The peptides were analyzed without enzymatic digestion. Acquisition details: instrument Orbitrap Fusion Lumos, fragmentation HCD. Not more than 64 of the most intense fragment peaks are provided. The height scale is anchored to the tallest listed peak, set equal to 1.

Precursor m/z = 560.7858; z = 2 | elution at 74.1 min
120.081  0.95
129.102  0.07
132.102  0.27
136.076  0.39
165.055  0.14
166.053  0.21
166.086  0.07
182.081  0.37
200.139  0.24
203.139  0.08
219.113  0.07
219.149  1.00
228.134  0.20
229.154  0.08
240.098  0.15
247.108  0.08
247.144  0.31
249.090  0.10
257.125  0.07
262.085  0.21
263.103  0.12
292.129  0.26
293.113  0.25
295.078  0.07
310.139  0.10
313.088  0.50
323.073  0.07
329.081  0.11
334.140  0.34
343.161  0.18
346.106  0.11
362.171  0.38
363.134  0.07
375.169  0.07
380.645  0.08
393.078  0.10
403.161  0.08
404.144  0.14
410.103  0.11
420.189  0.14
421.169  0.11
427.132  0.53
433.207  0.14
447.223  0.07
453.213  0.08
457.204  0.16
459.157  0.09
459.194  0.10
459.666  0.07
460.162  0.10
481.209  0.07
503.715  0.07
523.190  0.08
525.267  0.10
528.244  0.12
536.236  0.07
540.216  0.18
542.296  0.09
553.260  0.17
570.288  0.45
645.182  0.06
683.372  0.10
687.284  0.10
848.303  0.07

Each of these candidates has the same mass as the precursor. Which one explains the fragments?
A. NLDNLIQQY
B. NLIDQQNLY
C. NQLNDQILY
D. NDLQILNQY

Chosen: A (NLDNLIQQY). Match counts for b and y ions: 7 for A, 2 for B, 1 for C and 3 for D.

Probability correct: 0.99
Matched peaks: 136.076 = imm Y, 182.081 = y_1, 200.139 = a_2, 228.134 = b_2, 292.129 = y_2-H2O, 293.113 = y_2-NH3, 310.139 = y_2, 343.161 = b_3, 420.189 = y_3-H2O, 421.169 = y_3-NH3, 457.204 = b_4, 542.296 = a_5, 553.260 = b_5-NH3, 570.288 = b_5, 683.372 = b_6